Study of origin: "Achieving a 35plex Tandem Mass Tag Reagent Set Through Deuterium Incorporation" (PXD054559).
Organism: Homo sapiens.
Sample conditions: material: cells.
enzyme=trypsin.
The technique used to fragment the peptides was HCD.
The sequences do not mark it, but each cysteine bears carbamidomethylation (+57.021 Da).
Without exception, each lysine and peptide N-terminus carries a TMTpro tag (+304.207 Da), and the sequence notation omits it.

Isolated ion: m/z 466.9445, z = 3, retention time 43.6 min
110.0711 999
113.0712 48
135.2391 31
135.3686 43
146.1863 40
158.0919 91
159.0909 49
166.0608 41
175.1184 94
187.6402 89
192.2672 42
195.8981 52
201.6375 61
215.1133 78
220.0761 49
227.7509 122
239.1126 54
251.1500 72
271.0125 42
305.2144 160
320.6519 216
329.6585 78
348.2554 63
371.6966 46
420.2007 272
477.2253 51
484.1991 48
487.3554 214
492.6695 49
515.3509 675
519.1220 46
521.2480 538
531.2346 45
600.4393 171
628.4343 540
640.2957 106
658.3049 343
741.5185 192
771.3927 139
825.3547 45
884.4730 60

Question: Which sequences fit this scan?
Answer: PLLLHTGMGR
Chance of being right: 0.99
Other contenders: n/a

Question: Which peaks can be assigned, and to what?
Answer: 110.0711 [imm. H] | 515.3509 [b2] | 628.4343 [b3] | 521.2480 [y5] | 658.3049 [y6] | 420.2007 [y4] | 320.6519 [y6-H2O++] | 487.3554 [a2] | 741.5185 [b4] | 600.4393 [a3] | 305.2144 [tag ion] | 771.3927 [y7] | 640.2957 [y6-H2O] | 175.1184 [y1] | 158.0919 [y1-NH3] | 215.1133 [y2-NH3] | 329.6585 [y6++] | 251.1500 [internal-LH] | 884.4730 [y8] | 239.1126 [internal-HT]

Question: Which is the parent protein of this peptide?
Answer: NIF3-like protein 1 (NIF3L1, Q9GZT8), residues 243 to 252.

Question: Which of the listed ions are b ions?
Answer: b2, b3 and b4.